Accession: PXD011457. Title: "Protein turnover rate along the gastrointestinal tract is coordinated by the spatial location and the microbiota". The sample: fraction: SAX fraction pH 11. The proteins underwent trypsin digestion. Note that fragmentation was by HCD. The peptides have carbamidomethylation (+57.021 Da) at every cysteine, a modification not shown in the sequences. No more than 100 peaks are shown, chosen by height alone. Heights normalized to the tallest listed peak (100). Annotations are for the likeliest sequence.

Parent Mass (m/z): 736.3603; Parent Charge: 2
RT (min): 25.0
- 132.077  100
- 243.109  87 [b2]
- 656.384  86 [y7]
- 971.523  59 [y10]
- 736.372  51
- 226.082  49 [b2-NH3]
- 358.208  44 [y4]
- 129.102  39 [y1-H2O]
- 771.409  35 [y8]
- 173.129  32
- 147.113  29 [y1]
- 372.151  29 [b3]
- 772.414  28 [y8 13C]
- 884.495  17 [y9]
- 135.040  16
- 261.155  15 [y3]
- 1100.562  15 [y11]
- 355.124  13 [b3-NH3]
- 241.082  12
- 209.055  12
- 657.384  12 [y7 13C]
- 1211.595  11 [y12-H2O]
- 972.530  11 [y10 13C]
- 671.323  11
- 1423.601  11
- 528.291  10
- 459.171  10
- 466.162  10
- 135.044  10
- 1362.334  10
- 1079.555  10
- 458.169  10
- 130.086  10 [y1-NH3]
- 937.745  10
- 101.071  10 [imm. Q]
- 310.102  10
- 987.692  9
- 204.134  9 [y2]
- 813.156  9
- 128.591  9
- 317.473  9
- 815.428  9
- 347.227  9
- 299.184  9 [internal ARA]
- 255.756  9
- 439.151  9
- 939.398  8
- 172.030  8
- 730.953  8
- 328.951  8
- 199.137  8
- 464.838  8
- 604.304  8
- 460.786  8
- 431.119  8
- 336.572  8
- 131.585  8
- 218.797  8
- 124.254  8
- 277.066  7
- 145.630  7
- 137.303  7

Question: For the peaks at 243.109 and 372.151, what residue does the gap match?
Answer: Gap: 129.042 | Match: glutamate (E) | Residue mass: 129.043

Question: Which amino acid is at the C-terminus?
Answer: K, that is, lysine.

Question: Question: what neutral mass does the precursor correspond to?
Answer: 1470.706 Da, calculated as (m/z − 1.00728) × 2.

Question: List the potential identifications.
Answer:
1. NQEESIDARAPGGK 0.99

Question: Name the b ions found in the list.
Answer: b2 and b3.

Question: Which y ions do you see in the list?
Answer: y1, y2, y3, y4, y7, y8, y9, y10 and y11.